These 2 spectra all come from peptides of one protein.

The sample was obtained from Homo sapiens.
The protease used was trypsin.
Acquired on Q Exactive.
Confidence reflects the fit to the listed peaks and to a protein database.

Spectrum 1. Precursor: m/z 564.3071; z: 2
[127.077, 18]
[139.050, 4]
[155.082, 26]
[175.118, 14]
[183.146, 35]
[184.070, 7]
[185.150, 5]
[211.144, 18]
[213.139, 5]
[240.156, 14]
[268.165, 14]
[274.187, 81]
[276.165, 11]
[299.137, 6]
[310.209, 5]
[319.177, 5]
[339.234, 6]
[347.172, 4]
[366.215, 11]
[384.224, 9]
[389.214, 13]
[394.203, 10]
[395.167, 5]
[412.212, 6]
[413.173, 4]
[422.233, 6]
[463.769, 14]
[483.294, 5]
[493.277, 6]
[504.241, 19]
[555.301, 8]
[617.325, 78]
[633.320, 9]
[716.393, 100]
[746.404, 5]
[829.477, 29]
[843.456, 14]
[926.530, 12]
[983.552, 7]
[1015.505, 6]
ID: GSGPIVLDDVR
Posterior probability: 99%
Fragment ions:
[127.077, 18] ?
[139.050, 4] ?
[155.082, 26] internal GP
[175.118, 14] y1
[183.146, 35] ?
[184.070, 7] b3-18
[185.150, 5] ?
[211.144, 18] internal PI
[213.139, 5] ?
[240.156, 14] ?
[268.165, 14] internal GPI
[274.187, 81] y2
[276.165, 11] ?
[299.137, 6] b4
[310.209, 5] ?
[319.177, 5] ?
[339.234, 6] ?
[347.172, 4] ?
[366.215, 11] ?
[384.224, 9] ?
[389.214, 13] y3
[394.203, 10] ?
[395.167, 5] ?
[412.212, 6] ?
[413.173, 4] ?
[422.233, 6] ?
[463.769, 14] y8(2+)
[483.294, 5] ?
[493.277, 6] b6-18
[504.241, 19] y4
[555.301, 8] parent-18(2+)
[617.325, 78] y5
[633.320, 9] ?
[716.393, 100] y6
[746.404, 5] ?
[829.477, 29] y7
[843.456, 14] ?
[926.530, 12] y8
[983.552, 7] y9
[1015.505, 6] ?

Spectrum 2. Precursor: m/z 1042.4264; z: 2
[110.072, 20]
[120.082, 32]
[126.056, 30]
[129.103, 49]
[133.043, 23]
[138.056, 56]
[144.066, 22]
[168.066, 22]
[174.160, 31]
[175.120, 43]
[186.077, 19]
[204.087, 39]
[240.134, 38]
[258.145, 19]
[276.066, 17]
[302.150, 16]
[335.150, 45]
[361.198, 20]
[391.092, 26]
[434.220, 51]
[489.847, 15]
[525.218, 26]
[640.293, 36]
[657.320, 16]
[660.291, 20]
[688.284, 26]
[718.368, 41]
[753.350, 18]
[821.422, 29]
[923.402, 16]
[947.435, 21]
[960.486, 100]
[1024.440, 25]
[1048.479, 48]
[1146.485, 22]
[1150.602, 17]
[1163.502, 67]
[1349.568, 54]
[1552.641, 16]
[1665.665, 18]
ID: GTVC(+57.02)DDSWDTNDANVVC(+57.02)R
Posterior probability: 99%
Fragment ions:
[110.072, 20] ?
[120.082, 32] ?
[126.056, 30] ?
[129.103, 49] ?
[133.043, 23] imm C(cam)
[138.056, 56] ?
[144.066, 22] ?
[168.066, 22] ?
[174.160, 31] ?
[175.120, 43] y1
[186.077, 19] ?
[204.087, 39] ?
[240.134, 38] b3-18
[258.145, 19] b3
[276.066, 17] ?
[302.150, 16] ?
[335.150, 45] y2
[361.198, 20] ?
[391.092, 26] internal C(+57.02)DD
[434.220, 51] y3
[489.847, 15] ?
[525.218, 26] ?
[640.293, 36] ?
[657.320, 16] ?
[660.291, 20] ?
[688.284, 26] ?
[718.368, 41] y6
[753.350, 18] ?
[821.422, 29] ?
[923.402, 16] ?
[947.435, 21] y8
[960.486, 100] ?
[1024.440, 25] ?
[1048.479, 48] y9
[1146.485, 22] y10-17
[1150.602, 17] ?
[1163.502, 67] y10
[1349.568, 54] ?
[1552.641, 16] ?
[1665.665, 18] ?

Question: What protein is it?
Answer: Scavenger receptor cysteine-rich domain-containing protein DMBT1 (DMBT1, Q9UGM3).